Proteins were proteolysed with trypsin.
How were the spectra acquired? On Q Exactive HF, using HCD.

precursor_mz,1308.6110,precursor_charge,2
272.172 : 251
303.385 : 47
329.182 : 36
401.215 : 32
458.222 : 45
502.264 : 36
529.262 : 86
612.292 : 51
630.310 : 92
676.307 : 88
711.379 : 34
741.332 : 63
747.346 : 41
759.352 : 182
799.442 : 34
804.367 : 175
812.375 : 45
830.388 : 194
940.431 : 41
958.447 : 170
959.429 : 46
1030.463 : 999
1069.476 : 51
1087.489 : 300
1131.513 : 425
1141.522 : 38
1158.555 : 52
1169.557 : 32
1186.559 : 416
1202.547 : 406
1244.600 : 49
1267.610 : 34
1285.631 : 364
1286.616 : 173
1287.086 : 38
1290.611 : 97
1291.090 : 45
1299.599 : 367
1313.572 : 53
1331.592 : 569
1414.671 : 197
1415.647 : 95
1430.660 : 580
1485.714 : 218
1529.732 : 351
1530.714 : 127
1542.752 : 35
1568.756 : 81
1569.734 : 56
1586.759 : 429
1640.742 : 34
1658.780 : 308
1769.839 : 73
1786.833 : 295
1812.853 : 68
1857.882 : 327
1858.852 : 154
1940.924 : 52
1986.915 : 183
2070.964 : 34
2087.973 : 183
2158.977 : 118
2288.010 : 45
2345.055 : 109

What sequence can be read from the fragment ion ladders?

Precursor m/z 1308.6110 at 2+ works out to 2615.207 Da neutral mass.

y series, read from the C-terminus, starting from water plus a proton (19.018):
y2 272.172: +253.154 = perhaps P + R (order unknown)
y3 401.215: +129.043 = E
y4 502.264: +101.049 = T
y(n) 676.307: +174.043 = a gap of unknown composition
y(n) 747.346: +71.039 = A
y(n) 804.367: +57.021 = G
y(n) 1030.463: +226.096 = perhaps E + P (order unknown)
y(n) 1131.513: +101.050 = T
y(n) 1202.547: +71.034 = A
y(n) 1331.592: +129.045 = E
y(n) 1430.660: +99.068 = V
y(n) 1529.732: +99.072 = V
y(n) 1658.780: +129.048 = E
y(n) 1786.833: +128.053 = Q
y(n) 1857.882: +71.049 = A
y(n) 1986.915: +129.033 = E
y(n) 2087.973: +101.058 = T
Mass difference, last y ion to MH+: 528.24 = a gap of unknown composition

Reading from the N-terminal end, the b series starts at a proton (1.007):
b(n) 329.182: +328.175 = a gap of unknown composition
b(n) 458.222: +129.040 = E
b(n) 529.262: +71.040 = A
b(n) 630.310: +101.048 = T
b(n) 759.352: +129.042 = E
b(n) 830.388: +71.036 = A
b(n) 958.447: +128.059 = Q
b(n) 1087.489: +129.042 = E
b(n) 1186.559: +99.070 = V
b(n) 1285.631: +99.072 = V
b(n) 1414.671: +129.040 = E
b(n) 1485.714: +71.043 = A
b(n) 1586.759: +101.045 = T
b(n) 1812.853: +226.094 = perhaps E + P (order unknown)
b(n) 1940.924: +128.071 = perhaps Q, or A + G (order unknown)
b(n) 2345.055: +404.131 = a gap of unknown composition
Beyond the last b ion, up to the whole peptide (MH+, less water): 253.15 = perhaps P + R (order unknown)

So far the sequence reads (328.175 Da)EATEAQEVVEAT(226.094 Da)GA(174.043 Da)TE(253.154 Da), with masses in place of the unread parts.

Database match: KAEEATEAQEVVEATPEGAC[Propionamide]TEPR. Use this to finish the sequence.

Gap 328.175 -> KAE (328.175)
Gap 226.094 -> PE (226.095)
Gap 174.043 -> C[Propionamide] (174.046)
Gap 253.154 -> PR (253.154)
Calculated mass 2615.202 Da; observed 2615.207 Da.

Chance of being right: 0.90
Marked peaks: y9 = 1030.463, y13 = 1430.660, y12 = 1331.592, b15 = 1586.759, y10 = 1131.513, b11 = 1186.559, y11 = 1202.547, precursor-H2O²⁺ = 1299.599, b12 = 1285.631, y14 = 1529.732, y17 = 1857.882, y15 = 1658.780, b10 = 1087.489, y16 = 1786.833, y2 = 272.172, b14 = 1485.714, b13 = 1414.671, b8 = 830.388, y18 = 1986.915, y19 = 2087.973, b7 = 759.352, y7 = 804.367, b9 = 958.447, y20 = 2158.977, b22 = 2345.055, b6 = 630.310, y5 = 676.307, b5 = 529.262, b15-H2O = 1568.756, b17 = 1812.853, b15-NH3 = 1569.734, y12-H2O = 1313.572, b19 = 1940.924, b6-H2O = 612.292, b10-H2O = 1069.476, b4 = 458.222, b8-H2O = 812.375, b9-H2O = 940.431, y6 = 747.346, y4 = 502.264, b3 = 329.182, b12-H2O = 1267.610, y15-H2O = 1640.742, y3 = 401.215